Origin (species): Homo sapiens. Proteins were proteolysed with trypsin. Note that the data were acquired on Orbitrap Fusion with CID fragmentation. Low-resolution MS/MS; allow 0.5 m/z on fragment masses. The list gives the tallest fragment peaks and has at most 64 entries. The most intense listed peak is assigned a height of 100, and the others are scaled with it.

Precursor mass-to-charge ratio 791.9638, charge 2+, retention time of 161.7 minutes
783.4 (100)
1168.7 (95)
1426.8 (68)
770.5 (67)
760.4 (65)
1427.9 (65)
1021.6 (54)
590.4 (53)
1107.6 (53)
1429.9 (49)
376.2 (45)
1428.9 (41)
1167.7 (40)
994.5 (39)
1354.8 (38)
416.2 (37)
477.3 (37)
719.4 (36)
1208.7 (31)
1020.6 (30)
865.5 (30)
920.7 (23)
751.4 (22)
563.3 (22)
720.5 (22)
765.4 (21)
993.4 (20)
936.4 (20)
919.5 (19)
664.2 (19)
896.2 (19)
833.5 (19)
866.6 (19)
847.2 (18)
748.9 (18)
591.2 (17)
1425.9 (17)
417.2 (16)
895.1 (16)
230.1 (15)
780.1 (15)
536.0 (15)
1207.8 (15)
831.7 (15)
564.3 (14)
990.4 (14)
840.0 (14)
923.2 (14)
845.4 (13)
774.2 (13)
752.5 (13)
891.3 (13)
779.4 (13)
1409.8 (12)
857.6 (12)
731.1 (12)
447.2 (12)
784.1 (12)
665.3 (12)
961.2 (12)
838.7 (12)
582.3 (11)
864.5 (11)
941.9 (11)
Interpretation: [TMT6plex]-WFTSLELTK[TMT6plex]
Match confidence: confident
Could also be: none close
Elemental formula: C70[13C]8H121N13[15N]2O19
Calculated mass: 1581.9172 Da
Mass error: -2.6 ppm
Intensity explained: 31%
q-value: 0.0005
Source protein: Wolframin (WFS1, O76024)
Position in protein: 588-596
Species: Homo sapiens
Precursor neutral mass: 1581.913 Da
Assigned peaks: [(376.2, "y1"), (477.3, "y2"), (590.4, "y3"), (719.4, "y4"), (919.5, "y6"), (1020.6, "y7"), (1167.7, "y8"), (416.2, "b1"), (563.3, "b2"), (664.2, "b3"), (751.4, "b4"), (864.5, "b5"), (993.4, "b6"), (783.4, "precursor-H2O^2"), (591.2, "y3 iso1"), (720.5, "y4 iso1"), (752.5, "b4 iso1")]